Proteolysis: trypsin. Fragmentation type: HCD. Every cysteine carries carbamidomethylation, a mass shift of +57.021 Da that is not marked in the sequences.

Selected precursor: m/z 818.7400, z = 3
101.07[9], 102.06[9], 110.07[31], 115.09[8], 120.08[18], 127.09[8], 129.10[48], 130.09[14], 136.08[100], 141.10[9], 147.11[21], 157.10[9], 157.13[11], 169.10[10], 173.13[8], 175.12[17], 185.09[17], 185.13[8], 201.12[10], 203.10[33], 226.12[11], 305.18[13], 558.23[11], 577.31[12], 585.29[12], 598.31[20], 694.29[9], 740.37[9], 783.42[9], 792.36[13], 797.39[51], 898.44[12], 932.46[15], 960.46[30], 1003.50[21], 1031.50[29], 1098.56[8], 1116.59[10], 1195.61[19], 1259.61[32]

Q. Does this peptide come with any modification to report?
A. None to report.

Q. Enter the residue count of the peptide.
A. 22 residues in total.

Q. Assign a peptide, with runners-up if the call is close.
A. RTFATYGYALDPSLDNHQVSAK 99%

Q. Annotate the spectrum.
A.
- imm Q, 101.07
- imm H, 110.07
- imm F, 120.08
- y1-H2O+, 129.10
- y1-NH3+, 130.09
- imm Y, 136.08
- y1+, 147.11
- internal-PS-CO, 157.10
- internal-AL-CO, 157.13
- internal-PS, 185.09
- internal-AL, 185.13
- y2-NH3+, 201.12
- y3+, 305.18
- b5+, 577.31
- y11++, 598.31
- b6+, 740.37
- y7+, 783.42
- b7+, 797.39
- y8+, 898.44
- a8+, 932.46
- b8+, 960.46
- a9+, 1003.50
- b9+, 1031.50
- y10+, 1098.56
- y11+, 1195.61
- b11+, 1259.61

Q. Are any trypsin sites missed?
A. It contains 1, located after R1.

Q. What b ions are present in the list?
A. b5, b6, b7, b8, b9 and b11.